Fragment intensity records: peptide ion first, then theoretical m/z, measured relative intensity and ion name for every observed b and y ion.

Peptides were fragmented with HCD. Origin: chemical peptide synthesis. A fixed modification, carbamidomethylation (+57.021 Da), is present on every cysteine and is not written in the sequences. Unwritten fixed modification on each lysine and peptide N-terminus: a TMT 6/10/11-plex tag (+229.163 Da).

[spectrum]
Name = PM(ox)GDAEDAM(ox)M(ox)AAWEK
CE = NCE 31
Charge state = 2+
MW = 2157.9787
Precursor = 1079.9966
peak_mz	relative abundance	Ion
376.276	100.0	y1+
646.307	70.0	b4+
691.398	59.0	y3+
961.413	55.0	b7+
505.318	53.0	y2+
762.435	28.0	y4+
833.472	20.0	y5+
846.386	15.0	b6+
474.258	14.0	b2+
1032.451	13.0	b8+
1198.580	12.0	y8+
980.507	11.0	y6+
717.344	10.0	b5+
531.280	6.0	b3+
1179.486	5.0	b9+
1313.607	5.0	y9+
1513.686	5.0	y11+

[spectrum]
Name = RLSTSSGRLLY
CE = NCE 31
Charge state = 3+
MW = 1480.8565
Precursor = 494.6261
peak_mz	relative abundance	Ion
795.436	100.0	y7+
708.404	79.1	y6+
182.081	55.8	y1+
621.372	44.2	y5+
896.484	32.6	y8+
983.516	20.9	y9+
193.639	18.6	b1++
295.165	16.3	y2+
431.253	16.3	b6++
387.737	14.0	b5++
459.764	14.0	b7++
564.350	11.6	y4+
293.697	9.3	b3++
344.221	9.3	b4++
537.815	7.0	b8++
594.357	7.0	b9++
1096.600	7.0	y10+
250.181	4.7	b2++
386.271	4.7	b1+
650.899	4.7	b10++
408.249	2.3	y3+

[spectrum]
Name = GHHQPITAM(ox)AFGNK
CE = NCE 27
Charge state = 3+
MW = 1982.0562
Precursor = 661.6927
peak_mz	relative abundance	Ion
345.188	100.0	b4++
689.368	96.3	b4+
547.340	92.6	y3+
645.335	77.8	b10++
609.816	70.4	b9++
694.409	70.4	y4+
647.855	62.9	y10++
450.256	51.9	b6++
765.446	44.4	y5+
536.298	33.3	b8++
561.310	33.3	b3+
376.276	25.9	y1+
490.319	25.9	y2+
718.869	25.9	b11++
393.714	22.2	b5++
912.481	22.2	y6+
1084.566	22.2	y8+
424.251	18.5	b2+
983.518	18.5	y7+
500.780	14.8	b7++
747.380	11.1	b12++
1294.703	11.1	y10+
281.158	7.4	b3++
383.226	7.4	y5++
542.787	7.4	y8++
899.505	7.4	b6+
347.708	3.7	y4++
456.744	3.7	y6++
804.401	3.7	b13++

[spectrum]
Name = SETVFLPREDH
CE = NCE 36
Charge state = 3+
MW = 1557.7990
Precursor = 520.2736
peak_mz	relative abundance	Ion
646.361	100.0	b4+
653.300	96.0	y5+
547.292	94.0	b3+
793.429	44.0	b5+
702.372	38.0	b10++
156.077	37.0	y1+
446.245	33.0	b2+
327.154	29.0	y5++
913.453	21.0	y7+
766.384	19.0	y6+
383.696	9.0	y6++
271.104	7.0	y2+
457.230	7.0	y7++
317.202	6.0	b1+
580.337	5.0	b8++
644.859	4.0	b9++
906.513	4.0	b6+
400.146	3.0	y3+
556.247	3.0	y4+
1012.521	2.0	y8+

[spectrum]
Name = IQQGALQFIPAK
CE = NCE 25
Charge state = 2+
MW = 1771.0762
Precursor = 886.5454
peak_mz	relative abundance	Ion
544.366	100.0	y3+
1228.725	54.8	b9+
343.254	17.2	b1+
376.276	16.1	y1+
840.514	15.1	b6+
932.577	14.0	y6+
1115.641	14.0	b8+
968.573	12.9	b7+
657.450	11.8	y4+
804.518	11.8	y5+
599.371	10.8	b3+
471.313	9.7	b2+
727.430	8.6	b5+
1116.698	8.6	y8+
1173.719	6.5	y9+
1301.778	5.4	y10+

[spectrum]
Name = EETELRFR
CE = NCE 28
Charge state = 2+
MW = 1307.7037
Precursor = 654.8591
peak_mz	relative abundance	Ion
718.346	100.0	b4+
175.119	54.0	y1+
488.255	49.0	b2+
359.213	48.0	b1+
494.269	38.0	b6++
591.373	32.0	y4+
322.187	31.0	y2+
831.430	28.0	b5+
589.303	22.0	b3+
821.463	19.0	y6+
950.505	19.0	y7+
567.803	16.0	b7++
475.756	12.0	y7++
987.531	12.0	b6+
478.288	4.0	y3+
411.235	3.0	y6++
296.190	2.0	y4++

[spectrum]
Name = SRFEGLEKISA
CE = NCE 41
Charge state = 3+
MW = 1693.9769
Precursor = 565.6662
peak_mz	relative abundance	Ion
1048.562	100.0	b7+
524.785	91.6	b7++
776.472	46.5	y5+
647.429	45.1	y4+
375.211	42.3	b4++
177.087	39.4	y2+
237.155	39.4	b2++
946.577	38.0	y7+
611.848	25.3	y9++
703.414	23.9	b8++
749.414	23.9	b4+
403.722	22.5	b5++
919.520	22.5	b6+
806.436	18.3	b5+
317.202	11.3	b1+
473.303	11.3	b2+
889.556	11.3	y6+
1222.688	11.3	y9+
1075.620	9.9	y8+
310.690	5.6	b3++
290.171	4.2	y3+
620.372	4.2	b3+

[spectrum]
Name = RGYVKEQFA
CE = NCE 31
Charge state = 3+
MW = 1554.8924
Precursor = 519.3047
peak_mz	relative abundance	Ion
660.395	100.0	b7++
237.123	96.4	y2+
596.366	82.1	b6++
531.845	32.1	b5++
193.639	21.4	b1++
222.150	14.3	b2++
303.682	10.7	b3++
365.182	10.7	y3+
353.216	7.1	b4++
386.271	7.1	b1+
733.930	7.1	b8++
851.482	7.1	y5+

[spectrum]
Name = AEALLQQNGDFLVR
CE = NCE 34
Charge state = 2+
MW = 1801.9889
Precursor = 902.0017
peak_mz	relative abundance	Ion
534.340	100.0	y4+
614.371	74.0	b4+
430.250	64.0	b2+
501.287	63.0	b3+
175.119	55.0	y1+
727.455	49.0	b5+
301.207	36.0	b1+
855.514	27.0	b6+
1076.548	14.0	y9+
1189.632	14.0	y10+
1269.664	14.0	b10+
706.388	10.0	y6+
948.490	10.0	y8+
820.431	8.0	y7+
983.572	8.0	b7+
1373.754	8.0	y12+
274.187	7.0	y2+
387.271	7.0	y3+
1302.716	7.0	y11+
649.367	3.0	y5+
1097.615	3.0	b8+
1502.796	3.0	y13+
1416.732	2.0	b11+
1154.637	1.0	b9+

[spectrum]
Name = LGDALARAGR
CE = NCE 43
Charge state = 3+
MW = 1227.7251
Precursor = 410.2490
peak_mz	relative abundance	Ion
515.303	100.0	b3+
303.178	22.0	y3+
175.119	20.0	y1+
357.722	17.0	y7++
586.340	17.0	b4+
400.276	15.0	b2+
343.254	11.0	b1+
232.140	7.0	y2+
322.204	3.0	y6++
443.746	3.0	y9++
699.424	3.0	b5+
265.662	2.0	y5++
530.316	1.0	y5+

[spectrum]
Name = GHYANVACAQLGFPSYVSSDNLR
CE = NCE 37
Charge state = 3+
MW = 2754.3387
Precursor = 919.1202
peak_mz	relative abundance	Ion
386.701	100.0	b5++
436.235	76.0	b6++
471.753	60.0	b7++
1137.553	60.0	y10+
402.246	37.0	y3+
551.769	34.0	b8++
942.500	33.0	b7+
772.394	31.0	b5+
871.462	26.0	b6+
1341.643	26.0	y12+
651.317	24.0	b10++
691.337	23.0	y6+
424.251	21.0	b2+
658.351	17.0	b4+
175.119	16.0	y1+
790.405	15.0	y7+
329.679	14.0	b4++
1040.501	11.0	y9+
953.469	9.0	y8+
1102.530	9.0	b8+
294.161	7.0	b3++
1173.567	7.0	b9+
1284.622	7.0	y11+
604.305	6.0	y5+
1454.727	6.0	y13+
1301.626	5.0	b10+
288.203	4.0	y2+
569.280	4.0	y10++
707.859	4.0	b11++
287.192	3.0	b1+
517.273	3.0	y4+
642.815	2.0	y11++
1471.731	2.0	b12+
1582.786	2.0	y14+
1653.823	2.0	y15+

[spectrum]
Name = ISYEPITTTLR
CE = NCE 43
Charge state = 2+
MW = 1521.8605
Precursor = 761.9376
peak_mz	relative abundance	Ion
722.392	100.0	b4+
175.119	59.0	y1+
801.483	51.0	y7+
430.286	38.0	b2+
343.254	37.0	b1+
593.350	25.0	b3+
1180.621	22.0	y10+
819.445	12.0	b5+
932.529	11.0	b6+
288.203	8.0	y2+
490.298	8.0	y4+
591.346	8.0	y5+
389.251	7.0	y3+
1093.589	6.0	y9+
930.525	5.0	y8+

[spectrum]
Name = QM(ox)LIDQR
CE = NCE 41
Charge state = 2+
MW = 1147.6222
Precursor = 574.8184
peak_mz	relative abundance	Ion
303.178	100.0	y2+
358.229	18.0	b1+
175.119	15.0	y1+
505.264	5.0	b2+
618.348	4.0	b3+
846.459	3.0	b5+
418.204	2.0	y3+
644.373	2.0	y5+
531.289	1.0	y4+
731.432	1.0	b4+

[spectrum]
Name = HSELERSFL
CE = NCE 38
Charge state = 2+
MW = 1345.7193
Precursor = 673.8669
peak_mz	relative abundance	Ion
980.505	100.0	y8+
367.229	69.7	b1+
583.304	69.7	b3+
491.269	63.6	b6++
825.430	51.5	b5+
522.303	45.5	y4+
696.388	42.4	b4+
764.430	36.4	y6+
608.320	30.3	b8++
413.219	21.2	b5++
454.261	21.2	b2+
534.785	18.2	b7++
651.346	18.2	y5+
893.473	18.2	y7+
279.170	15.1	y2+
348.698	12.1	b4++